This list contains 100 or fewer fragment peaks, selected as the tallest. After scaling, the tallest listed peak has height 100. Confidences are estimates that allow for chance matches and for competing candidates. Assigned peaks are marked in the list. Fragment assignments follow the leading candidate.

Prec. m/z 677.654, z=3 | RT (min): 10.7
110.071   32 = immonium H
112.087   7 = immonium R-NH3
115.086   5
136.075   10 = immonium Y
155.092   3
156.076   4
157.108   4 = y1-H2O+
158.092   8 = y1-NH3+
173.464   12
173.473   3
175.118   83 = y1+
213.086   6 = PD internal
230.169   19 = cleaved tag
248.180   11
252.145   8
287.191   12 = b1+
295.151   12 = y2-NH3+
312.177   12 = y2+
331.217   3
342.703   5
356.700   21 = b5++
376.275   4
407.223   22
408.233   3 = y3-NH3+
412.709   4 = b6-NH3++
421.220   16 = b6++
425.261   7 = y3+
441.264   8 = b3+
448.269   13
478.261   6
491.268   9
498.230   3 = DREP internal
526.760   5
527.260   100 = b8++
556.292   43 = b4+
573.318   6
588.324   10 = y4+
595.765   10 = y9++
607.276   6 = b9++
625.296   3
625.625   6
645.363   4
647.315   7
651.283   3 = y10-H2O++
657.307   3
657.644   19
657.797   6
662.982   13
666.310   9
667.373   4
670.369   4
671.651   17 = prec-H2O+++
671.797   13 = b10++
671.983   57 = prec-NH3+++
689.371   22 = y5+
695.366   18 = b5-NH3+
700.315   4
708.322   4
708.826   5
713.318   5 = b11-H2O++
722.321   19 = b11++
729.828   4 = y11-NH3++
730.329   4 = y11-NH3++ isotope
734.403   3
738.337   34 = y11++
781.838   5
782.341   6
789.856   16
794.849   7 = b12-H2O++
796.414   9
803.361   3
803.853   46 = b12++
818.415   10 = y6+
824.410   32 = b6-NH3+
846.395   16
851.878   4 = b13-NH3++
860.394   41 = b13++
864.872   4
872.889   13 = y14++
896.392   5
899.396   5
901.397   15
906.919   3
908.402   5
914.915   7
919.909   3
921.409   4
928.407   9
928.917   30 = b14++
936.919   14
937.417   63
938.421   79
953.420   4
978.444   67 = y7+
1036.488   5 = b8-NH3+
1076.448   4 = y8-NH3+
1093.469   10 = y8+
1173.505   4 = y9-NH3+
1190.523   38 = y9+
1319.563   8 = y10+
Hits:
* [+229.1629]-GPGDREPDC[+57.0215]ETYLHR, almost certain
Molecular formula: C82[13C]4H132N25[15N]O29S
Monoisotopic mass: 2029.9479 Da
Bond coverage: 13 of 14
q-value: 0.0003
Precursor neutral mass: 2029.940 Da
Stretches of unproven order: P2-G3

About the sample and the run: The material is from Thermochaetoides thermophila. Sample details: strain: CGMCC 3.17990; material: mycelium; medium: CCM medium; time: 3 days growth; temperature: 30, 50 and 55 °C mixed in one TMT set; fraction: 1. The peptides result from digestion with trypsin. Spectra from Q Exactive Plus, fragmentation method HCD.